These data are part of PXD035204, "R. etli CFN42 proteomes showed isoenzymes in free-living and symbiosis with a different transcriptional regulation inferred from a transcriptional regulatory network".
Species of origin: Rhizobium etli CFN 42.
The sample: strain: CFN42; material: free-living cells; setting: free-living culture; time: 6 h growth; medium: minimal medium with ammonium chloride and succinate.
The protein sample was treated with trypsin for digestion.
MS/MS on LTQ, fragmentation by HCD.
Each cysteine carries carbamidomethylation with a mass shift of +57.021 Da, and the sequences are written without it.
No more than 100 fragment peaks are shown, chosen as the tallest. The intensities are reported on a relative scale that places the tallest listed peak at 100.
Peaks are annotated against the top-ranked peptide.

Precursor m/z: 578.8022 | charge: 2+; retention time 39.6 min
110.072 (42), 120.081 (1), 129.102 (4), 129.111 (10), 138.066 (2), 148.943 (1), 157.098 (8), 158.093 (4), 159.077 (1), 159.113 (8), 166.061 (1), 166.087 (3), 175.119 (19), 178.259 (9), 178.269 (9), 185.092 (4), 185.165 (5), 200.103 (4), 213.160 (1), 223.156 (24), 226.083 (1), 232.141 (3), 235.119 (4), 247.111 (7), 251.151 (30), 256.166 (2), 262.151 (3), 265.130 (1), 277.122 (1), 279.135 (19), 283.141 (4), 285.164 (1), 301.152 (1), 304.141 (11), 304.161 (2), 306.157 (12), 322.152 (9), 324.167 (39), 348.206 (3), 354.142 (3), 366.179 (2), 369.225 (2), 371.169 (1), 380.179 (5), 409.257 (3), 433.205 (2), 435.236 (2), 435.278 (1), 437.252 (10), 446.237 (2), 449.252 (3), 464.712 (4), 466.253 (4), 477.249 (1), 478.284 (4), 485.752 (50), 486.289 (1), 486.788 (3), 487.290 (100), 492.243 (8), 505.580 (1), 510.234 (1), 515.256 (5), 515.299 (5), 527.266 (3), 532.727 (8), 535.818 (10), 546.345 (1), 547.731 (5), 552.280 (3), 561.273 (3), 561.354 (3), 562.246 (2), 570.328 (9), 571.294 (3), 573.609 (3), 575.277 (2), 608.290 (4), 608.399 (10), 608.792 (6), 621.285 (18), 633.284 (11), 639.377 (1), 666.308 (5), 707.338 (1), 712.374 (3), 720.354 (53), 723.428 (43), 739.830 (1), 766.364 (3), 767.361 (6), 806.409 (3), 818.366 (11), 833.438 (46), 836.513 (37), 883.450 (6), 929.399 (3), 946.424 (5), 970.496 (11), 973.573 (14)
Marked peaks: 175.119 y1, 304.161 y2, 492.243 y4, 621.285 y5, 720.354 y6, 833.438 y7, 970.496 y8, 485.752 y8 2+, 324.167 b3, 437.252 b4, 158.093 y1-NH3, 306.157 b3-H2O, 159.113 a2, 409.257 a4, 110.072 Imm-H
Suggested sequence: SVHLVETSER, 99%
Mods: none
Calculated monoisotopic mass: 1155.5884 Da
From protein: Hypothetical conserved protein (RHE_CH03019, Q2K5V0)
Position in protein: 112-121
Organism: Rhizobium etli
Peptide ends: one end was not made by the enzyme
Order not shown by the fragments: S1-V2, T7-S8